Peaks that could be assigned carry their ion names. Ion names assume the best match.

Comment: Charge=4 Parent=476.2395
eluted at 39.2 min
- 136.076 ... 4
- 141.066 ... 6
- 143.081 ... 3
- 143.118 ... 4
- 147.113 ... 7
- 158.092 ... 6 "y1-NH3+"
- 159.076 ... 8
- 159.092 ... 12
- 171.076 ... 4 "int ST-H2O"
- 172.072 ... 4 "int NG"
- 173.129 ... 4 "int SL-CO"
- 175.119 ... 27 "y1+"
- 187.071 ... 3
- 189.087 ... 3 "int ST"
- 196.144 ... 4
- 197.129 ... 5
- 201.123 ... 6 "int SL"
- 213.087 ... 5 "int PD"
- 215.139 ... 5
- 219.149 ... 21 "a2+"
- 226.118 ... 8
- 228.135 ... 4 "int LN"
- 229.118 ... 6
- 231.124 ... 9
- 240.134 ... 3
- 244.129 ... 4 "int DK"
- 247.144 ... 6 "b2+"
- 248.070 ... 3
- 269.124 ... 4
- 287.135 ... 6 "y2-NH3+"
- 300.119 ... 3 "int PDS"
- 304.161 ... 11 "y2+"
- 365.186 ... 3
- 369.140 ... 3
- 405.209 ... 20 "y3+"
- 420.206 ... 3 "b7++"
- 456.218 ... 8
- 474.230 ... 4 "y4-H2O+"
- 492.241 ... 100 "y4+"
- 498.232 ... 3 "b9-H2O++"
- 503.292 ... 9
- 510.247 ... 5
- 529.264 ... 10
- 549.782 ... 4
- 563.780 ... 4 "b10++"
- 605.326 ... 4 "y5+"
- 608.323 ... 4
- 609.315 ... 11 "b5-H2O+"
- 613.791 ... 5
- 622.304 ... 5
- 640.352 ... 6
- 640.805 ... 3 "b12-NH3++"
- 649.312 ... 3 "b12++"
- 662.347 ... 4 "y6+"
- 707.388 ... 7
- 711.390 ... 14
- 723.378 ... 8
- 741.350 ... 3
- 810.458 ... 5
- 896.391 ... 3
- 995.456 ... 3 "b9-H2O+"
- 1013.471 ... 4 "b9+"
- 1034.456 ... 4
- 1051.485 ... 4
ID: VFDKHPDSSLNGLSTER [99%]
Mods: none
Mass error: +0.5 ppm
Matched intensity: 58%
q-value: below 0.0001
Measured neutral mass: 1900.929 Da
Stretches of unproven order: V1-F2, D3-D7

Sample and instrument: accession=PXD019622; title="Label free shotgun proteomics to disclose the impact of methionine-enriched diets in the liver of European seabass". The sample was taken from Dicentrarchus labrax. The sample: material: liver; time: 85 days of feeding. The protease here was trypsin. Instrument = Q Exactive.